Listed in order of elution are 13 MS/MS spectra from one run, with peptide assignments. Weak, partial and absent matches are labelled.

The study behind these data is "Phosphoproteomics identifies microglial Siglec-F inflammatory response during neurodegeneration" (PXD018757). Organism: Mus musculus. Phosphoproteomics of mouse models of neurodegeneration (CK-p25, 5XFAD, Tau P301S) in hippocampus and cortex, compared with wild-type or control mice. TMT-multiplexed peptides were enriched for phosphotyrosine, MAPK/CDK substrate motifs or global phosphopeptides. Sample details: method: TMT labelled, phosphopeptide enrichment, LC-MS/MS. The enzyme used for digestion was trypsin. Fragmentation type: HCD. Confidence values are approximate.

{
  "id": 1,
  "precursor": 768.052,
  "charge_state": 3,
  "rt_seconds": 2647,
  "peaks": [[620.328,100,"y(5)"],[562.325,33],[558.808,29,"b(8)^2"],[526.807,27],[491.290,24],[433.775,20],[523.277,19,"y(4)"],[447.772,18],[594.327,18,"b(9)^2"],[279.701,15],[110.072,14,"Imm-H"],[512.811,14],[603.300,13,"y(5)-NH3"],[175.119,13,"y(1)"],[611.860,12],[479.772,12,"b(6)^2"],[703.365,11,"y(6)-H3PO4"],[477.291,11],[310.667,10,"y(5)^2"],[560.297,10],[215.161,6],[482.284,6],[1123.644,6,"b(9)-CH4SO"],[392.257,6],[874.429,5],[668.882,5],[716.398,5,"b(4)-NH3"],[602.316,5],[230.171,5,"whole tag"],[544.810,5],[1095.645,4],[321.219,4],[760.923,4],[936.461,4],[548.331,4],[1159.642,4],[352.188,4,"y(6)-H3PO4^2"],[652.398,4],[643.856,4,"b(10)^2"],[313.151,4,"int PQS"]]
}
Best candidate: [TMT6plex]-RLSM[Oxidation]PQSAAVNTT[Phospho]PPHNR
Confidence: very likely, 90%
Cleavages seen: 7 of 17
Stretches of unproven order: R1-Q6, S7-A8, N11-T13, P15-N17

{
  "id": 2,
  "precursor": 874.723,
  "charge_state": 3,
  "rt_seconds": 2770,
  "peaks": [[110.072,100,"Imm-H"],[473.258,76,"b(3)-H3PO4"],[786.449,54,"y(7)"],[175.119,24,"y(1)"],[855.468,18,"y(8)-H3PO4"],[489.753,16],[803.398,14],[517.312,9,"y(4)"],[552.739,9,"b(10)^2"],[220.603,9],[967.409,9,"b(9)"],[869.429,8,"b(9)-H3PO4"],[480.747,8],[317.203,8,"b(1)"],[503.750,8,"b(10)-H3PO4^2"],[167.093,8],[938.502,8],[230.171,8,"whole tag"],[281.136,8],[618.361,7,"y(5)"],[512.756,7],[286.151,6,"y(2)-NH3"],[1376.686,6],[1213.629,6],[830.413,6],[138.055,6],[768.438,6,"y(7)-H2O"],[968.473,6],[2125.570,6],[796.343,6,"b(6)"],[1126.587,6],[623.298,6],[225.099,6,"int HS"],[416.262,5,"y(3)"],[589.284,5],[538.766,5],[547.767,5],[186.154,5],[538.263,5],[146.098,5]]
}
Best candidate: [TMT6plex]-SSS[Phospho]PGAGGGHSTSTSTS[Phospho]PATTLQR via the M+1 peak
Confidence: likely, 70%
Close rivals: [TMT6plex]-SS[Phospho]SPGAGGGHSTSTSTS[Phospho]PATTLQR via the M+1 peak (long shot, 15%); other (long shot, 15%)
Localization is not certain.

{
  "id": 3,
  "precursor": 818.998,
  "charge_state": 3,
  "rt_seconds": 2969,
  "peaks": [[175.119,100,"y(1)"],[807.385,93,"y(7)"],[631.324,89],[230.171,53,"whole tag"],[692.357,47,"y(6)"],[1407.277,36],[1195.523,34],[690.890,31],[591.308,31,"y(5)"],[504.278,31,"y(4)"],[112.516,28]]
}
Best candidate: [TMT6plex]-AQS[Phospho]N[Deamidated]GSGNGSDSEM[Oxidation]DTSSLER
Confidence: toss-up, 40%
Close rivals: [TMT6plex]-AQS[Phospho]NGSGN[Deamidated]GSDSEM[Oxidation]DTSSLER (long shot, 35%); other (long shot, 25%)

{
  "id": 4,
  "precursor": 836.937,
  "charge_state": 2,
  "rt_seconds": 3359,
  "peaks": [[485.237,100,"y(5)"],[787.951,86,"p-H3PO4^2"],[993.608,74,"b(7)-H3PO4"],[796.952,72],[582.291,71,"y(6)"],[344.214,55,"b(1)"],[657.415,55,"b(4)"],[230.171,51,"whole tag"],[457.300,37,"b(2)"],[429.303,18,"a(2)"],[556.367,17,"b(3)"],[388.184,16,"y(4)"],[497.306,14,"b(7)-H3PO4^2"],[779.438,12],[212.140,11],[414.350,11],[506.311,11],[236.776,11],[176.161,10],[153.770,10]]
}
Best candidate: [TMT6plex]-NIVTPRT[Phospho]PPPSQG
Confidence: near certain, 98%
Cleavages seen: 7 of 12
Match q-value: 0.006
Stretches of unproven order: P5-T7, P10-G13

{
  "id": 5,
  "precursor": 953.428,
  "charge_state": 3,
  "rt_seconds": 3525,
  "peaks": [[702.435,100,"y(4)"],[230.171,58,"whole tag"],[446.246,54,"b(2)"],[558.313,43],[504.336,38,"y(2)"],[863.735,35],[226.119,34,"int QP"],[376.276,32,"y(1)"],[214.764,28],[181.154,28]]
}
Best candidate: [TMT6plex]-SEMC[Carbamidomethyl]ENSEQPQAQPET[Phospho]PTQK[TMT6plex] via the M+1 peak
Confidence: long shot, 30%
Close rivals: [TMT6plex]-SEMC[Carbamidomethyl]EN[Deamidated]S[Phospho]EQPQAQPETPTQK[TMT6plex] (long shot, 10%); [TMT6plex]-SEMC[Carbamidomethyl]ENS[Phospho]EQPQAQPETPTQK[TMT6plex] via the M+1 peak (long shot, 10%); other (toss-up, 50%)

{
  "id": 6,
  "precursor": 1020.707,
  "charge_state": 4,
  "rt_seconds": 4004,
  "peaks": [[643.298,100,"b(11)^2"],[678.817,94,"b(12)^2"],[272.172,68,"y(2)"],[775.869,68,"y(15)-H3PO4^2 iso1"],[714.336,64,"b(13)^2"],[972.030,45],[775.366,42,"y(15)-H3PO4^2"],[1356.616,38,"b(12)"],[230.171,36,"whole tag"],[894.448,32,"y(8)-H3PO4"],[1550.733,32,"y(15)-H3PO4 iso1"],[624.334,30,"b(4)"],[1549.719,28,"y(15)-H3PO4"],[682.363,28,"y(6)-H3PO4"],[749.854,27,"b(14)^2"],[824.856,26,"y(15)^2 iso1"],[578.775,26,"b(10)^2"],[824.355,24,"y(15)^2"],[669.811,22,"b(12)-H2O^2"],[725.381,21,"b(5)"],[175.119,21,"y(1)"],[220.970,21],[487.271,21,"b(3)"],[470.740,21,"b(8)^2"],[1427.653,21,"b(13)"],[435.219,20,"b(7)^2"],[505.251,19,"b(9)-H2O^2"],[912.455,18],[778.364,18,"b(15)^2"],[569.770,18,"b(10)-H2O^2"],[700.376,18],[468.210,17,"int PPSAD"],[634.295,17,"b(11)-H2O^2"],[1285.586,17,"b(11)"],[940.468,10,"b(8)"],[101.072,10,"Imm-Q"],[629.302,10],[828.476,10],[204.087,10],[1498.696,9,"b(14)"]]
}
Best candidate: [TMT6plex]-EGAHTSGASEEAAAGSSESGSTLQPPSADSTPDVNQS[Phospho]PR via the M+1 peak
Confidence: likely, 70%
Close rivals: [TMT6plex]-EGAHTSGASEEAAAGSSESGSTLQPPSADST[Phospho]PDVNQSPR via the M+1 peak (long shot, 10%); other (long shot, 20%)
Localization is not certain.

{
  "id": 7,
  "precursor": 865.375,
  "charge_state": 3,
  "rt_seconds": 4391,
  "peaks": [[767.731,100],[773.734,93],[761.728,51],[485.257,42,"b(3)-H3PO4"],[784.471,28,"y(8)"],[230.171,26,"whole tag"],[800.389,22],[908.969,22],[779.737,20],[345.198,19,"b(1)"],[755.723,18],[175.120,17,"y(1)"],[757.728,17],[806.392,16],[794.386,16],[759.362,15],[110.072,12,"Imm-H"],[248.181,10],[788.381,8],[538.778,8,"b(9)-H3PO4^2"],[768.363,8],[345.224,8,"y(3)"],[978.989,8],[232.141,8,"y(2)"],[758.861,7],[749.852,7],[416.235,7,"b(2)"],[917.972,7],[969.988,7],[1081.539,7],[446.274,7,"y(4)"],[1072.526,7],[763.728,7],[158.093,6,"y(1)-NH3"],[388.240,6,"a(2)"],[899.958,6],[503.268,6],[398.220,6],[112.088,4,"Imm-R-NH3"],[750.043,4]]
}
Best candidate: [TMT6plex]-DAS[Phospho]PGRGSHSQSS[Phospho]S[Phospho]PGALTLGR
Confidence: long shot, 25%
Close rivals: [TMT6plex]-DAS[Phospho]PGRGSHS[Phospho]QSSS[Phospho]PGALTLGR (long shot, 20%); [TMT6plex]-DAS[Phospho]PGRGSHSQS[Phospho]SS[Phospho]PGALTLGR (long shot, 15%); other (toss-up, 40%)
Localization is not certain.

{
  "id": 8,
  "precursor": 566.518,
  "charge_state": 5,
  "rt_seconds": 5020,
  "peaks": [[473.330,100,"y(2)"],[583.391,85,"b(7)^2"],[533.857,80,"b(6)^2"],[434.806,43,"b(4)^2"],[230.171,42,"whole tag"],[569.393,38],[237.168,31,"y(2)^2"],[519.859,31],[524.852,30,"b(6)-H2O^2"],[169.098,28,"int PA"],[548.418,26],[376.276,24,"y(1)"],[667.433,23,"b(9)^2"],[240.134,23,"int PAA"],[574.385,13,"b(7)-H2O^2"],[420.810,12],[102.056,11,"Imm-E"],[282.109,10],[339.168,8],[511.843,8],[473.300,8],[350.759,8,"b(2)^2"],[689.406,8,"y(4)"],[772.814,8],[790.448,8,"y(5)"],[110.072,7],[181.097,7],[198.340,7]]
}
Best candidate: [TMT6plex]-LK[TMT6plex]PAPTVPAAPSS[Phospho]PDATSEPK[TMT6plex]
Confidence: likely, 65%
Close rivals: [TMT6plex]-LK[TMT6plex]PAPTVPAAPS[Phospho]SPDATSEPK[TMT6plex] (long shot, 20%); other (long shot, 15%)
Localization is not certain.

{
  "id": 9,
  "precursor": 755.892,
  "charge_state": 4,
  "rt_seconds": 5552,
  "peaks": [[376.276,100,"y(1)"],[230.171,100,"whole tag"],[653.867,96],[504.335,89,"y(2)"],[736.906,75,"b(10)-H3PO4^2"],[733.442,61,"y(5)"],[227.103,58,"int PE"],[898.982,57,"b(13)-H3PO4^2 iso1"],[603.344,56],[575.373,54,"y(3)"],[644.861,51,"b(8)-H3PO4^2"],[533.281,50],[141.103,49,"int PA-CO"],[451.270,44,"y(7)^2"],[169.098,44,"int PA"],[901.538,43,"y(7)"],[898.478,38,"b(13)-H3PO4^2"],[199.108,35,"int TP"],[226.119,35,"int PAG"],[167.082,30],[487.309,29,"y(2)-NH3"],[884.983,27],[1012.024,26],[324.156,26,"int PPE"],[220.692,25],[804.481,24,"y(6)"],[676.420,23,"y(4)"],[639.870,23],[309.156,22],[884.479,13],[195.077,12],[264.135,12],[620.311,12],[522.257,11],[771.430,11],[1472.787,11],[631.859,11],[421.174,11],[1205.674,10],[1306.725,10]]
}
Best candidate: [TMT6plex]-TS[Phospho]N[Deamidated]SVEK[TMT6plex]TPSPPEPEPAGTAQK[TMT6plex]
Confidence: very likely, 90%
Cleavages seen: 7 of 21
Stretches of unproven order: T1-E15

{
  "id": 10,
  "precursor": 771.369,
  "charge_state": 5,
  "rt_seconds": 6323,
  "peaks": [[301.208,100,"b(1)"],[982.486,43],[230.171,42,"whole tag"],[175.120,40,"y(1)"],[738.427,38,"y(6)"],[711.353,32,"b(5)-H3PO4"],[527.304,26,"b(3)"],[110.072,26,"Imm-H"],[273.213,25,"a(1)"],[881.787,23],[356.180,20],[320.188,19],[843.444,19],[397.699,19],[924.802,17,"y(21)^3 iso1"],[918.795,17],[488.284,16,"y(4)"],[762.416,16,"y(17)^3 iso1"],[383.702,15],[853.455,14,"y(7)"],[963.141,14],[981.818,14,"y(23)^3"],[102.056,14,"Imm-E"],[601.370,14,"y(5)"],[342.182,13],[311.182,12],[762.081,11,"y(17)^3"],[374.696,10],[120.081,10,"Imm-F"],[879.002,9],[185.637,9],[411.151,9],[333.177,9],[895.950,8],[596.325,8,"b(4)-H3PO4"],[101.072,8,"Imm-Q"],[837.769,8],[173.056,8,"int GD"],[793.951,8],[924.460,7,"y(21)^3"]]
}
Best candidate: [TMT6plex]-APES[Phospho]DTGDEDQDQERDAVFLK[TMT6plex]DN[Deamidated]HLAIER
Confidence: very likely, 85%
Close rivals: other (long shot, 15%)
Cleavages seen: 10 of 28
Stretches of unproven order: P2-E3, S4-T6, G7-D8, E9-D12, Q13-D22, A26-E28

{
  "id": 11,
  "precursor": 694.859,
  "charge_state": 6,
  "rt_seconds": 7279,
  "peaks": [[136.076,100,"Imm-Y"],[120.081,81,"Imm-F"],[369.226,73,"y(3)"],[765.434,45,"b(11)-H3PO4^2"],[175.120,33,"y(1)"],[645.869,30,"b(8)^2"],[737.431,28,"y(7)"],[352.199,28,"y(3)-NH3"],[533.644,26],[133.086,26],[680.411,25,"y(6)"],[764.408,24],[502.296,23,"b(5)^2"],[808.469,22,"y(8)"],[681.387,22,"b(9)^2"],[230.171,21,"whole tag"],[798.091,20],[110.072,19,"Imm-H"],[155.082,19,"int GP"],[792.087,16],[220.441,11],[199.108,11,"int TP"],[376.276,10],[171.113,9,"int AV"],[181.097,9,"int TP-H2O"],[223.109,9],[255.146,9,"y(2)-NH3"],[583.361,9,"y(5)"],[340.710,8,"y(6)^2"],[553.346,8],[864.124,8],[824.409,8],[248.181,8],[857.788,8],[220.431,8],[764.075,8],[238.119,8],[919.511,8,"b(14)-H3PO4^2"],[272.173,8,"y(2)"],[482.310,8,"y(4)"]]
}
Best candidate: [TMT6plex]-SAEK[TMT6plex]ELSSAVS[Phospho]PPNLHSDTPTFSYASLAGPTIPPR via the M+1 peak
Confidence: likely, 75%
Close rivals: [TMT6plex]-SAEK[TMT6plex]ELSSAVS[Phospho]PPN[Deamidated]LHSDTPTFSYASLAGPTIPPR (long shot, 5%); other (long shot, 20%)
Either deamidation, or the instrument picked a heavier isotope.

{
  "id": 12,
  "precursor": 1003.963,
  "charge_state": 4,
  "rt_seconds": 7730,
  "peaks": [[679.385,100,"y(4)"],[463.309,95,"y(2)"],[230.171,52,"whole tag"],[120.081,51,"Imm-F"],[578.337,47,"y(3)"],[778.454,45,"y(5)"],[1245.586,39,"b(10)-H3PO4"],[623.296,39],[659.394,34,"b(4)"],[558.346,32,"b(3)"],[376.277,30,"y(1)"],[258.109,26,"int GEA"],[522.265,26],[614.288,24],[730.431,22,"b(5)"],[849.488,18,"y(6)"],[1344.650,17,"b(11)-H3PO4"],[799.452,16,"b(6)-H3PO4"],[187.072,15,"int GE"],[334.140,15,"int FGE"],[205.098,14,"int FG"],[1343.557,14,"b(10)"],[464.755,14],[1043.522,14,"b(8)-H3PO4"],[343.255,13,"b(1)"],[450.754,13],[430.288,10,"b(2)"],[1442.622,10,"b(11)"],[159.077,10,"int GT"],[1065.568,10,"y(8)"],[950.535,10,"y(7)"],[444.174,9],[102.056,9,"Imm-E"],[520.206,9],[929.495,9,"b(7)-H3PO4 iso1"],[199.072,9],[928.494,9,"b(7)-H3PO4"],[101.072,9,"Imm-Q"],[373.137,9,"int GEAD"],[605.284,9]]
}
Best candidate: [TMT6plex]-LSQTAS[Phospho]EDSDVFGEADAIQNNGTSAEDTAVTDSK[TMT6plex] via the M+1 peak
Confidence: near certain, 98%
Cleavages seen: 15 of 33
Stretches of unproven order: S6-D10, F12-E26

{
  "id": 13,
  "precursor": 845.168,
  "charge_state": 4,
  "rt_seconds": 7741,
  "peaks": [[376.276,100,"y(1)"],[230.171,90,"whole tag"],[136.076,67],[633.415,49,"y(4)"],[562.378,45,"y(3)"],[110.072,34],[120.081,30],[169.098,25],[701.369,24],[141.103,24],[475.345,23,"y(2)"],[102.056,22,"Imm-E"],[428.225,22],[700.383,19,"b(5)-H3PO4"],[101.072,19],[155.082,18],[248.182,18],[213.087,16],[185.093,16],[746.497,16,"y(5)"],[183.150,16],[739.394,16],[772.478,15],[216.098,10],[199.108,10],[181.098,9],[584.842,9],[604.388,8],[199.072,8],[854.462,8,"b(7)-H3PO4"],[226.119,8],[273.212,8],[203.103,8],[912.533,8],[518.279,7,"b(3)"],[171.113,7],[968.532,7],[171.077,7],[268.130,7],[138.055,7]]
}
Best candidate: [TMT6plex]-NSSLS[Phospho]PGLNTSNGDGSETETTSAILASVK[TMT6plex] via the M+2 peak
Confidence: toss-up, 60%
Close rivals: [TMT6plex]-NSSLSPGLNTSN[Deamidated]GDGS[Phospho]ETETTSAILASVK[TMT6plex] via the M+1 peak (long shot, 15%); other (long shot, 25%)